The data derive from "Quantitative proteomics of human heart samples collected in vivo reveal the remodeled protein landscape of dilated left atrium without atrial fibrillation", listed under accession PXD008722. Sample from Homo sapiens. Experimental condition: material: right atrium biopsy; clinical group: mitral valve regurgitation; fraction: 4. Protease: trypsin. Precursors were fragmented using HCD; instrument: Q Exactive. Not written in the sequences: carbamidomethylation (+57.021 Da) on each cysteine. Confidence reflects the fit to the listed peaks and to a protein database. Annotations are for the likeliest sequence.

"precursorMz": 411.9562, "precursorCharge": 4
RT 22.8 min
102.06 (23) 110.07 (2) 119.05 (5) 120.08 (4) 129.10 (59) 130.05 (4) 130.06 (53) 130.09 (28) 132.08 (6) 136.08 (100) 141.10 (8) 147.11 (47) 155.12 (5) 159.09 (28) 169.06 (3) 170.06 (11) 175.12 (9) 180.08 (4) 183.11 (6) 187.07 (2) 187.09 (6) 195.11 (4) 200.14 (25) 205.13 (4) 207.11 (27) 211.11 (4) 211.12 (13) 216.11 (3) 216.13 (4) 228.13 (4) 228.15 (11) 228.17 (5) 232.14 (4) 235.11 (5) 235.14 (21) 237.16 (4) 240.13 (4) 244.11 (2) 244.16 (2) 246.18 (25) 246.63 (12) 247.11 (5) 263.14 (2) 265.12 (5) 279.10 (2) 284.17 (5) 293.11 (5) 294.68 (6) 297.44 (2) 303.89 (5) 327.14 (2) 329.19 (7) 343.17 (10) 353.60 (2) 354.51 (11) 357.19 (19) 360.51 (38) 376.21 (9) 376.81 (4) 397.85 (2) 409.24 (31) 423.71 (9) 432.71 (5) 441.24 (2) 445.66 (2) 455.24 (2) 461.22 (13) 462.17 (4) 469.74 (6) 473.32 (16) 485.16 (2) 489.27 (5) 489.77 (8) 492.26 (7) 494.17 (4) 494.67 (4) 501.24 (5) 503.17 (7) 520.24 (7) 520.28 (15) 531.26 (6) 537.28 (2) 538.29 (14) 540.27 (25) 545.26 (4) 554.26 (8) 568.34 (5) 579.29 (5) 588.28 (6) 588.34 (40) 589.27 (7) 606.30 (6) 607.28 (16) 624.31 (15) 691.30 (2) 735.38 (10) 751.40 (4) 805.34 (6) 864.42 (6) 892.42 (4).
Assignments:
- y1 +K, 147.11
- y2 +V, 246.18
- y3 +Y, 409.24
- y3 2+, 205.13
- y4 +E, 538.29
- b2 +AR, 228.15
- b3 +E, 357.19
- b5 +YS, 607.28
- b6 +K, 735.38
- b7 +E, 864.42
- b7 2+, 432.71
- b8 2+ +G, 461.22
- b9 2+ +W, 554.26
- y1-H2O, 129.10
- y1-NH3, 130.09
- y2-H2O, 228.17
- y4-H2O, 520.28
- y7-H2O, 892.42
- b2-NH3, 211.12
- b5-H2O, 589.27
- b7-H2O 2+, 423.71
- b9-H2O 2+, 545.26
- b11-H2O 2+, 691.30
- a3, 329.19
- a5, 579.29
- internal-KEGW, 501.24
- imm. E, 102.06
- imm. Y, 136.08
- imm. W, 159.09
ID: AREYSKEGWEYVK (0.99)
Modifications: none
Molecular formula: C75H109N19O23
Calculated mass: 1643.7944 Da
Mass error: +0.8 ppm
Explained intensity: 48%
Taxon: Homo sapiens